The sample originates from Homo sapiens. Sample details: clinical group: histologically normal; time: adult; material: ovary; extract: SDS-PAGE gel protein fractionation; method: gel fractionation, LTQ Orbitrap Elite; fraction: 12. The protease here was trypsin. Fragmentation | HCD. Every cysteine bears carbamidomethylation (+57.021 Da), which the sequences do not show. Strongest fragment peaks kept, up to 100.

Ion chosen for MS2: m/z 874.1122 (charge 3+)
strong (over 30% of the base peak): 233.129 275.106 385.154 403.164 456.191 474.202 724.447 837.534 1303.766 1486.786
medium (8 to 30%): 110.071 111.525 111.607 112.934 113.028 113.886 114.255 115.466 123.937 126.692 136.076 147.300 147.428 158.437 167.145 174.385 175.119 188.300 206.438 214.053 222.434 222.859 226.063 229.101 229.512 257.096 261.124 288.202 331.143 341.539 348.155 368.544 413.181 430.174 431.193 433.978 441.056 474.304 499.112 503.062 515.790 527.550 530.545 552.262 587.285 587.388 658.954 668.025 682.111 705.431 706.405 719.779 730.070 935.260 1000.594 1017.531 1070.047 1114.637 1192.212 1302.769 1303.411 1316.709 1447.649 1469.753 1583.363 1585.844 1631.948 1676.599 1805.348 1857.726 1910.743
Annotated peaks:
1486.786 y13
403.164 b3
385.154 b3-H2O
456.191 b4-H2O
474.202 b4
233.129 int(PY-CO)
275.106 b2
724.447 y6
837.534 y7
348.155 int(PYS)
474.304 y4
587.388 y5
331.143 int(MQA)
1585.844 y14
587.285 b5
175.119 y1
1114.637 y9
1017.531 y18++
1469.753 y13-NH3
1000.594 y8
257.096 b2-H2O
110.071 Imm-H
288.202 y2
261.124 int(PY)
136.076 Imm-Y
Match: (ac)-TMQALPYSTVGNSNNYLHLSVLR - 99%
Modified residues: acetylation on the N-terminus
Formula: C115H182N32O36S
Mass error: +1.2 ppm
Intensity explained: 50%
Bond coverage: 14 of 22
Source protein: Complement C3 (C3, P01024)
Protein positions: 440-462
Neutral mass: 2619.315 Da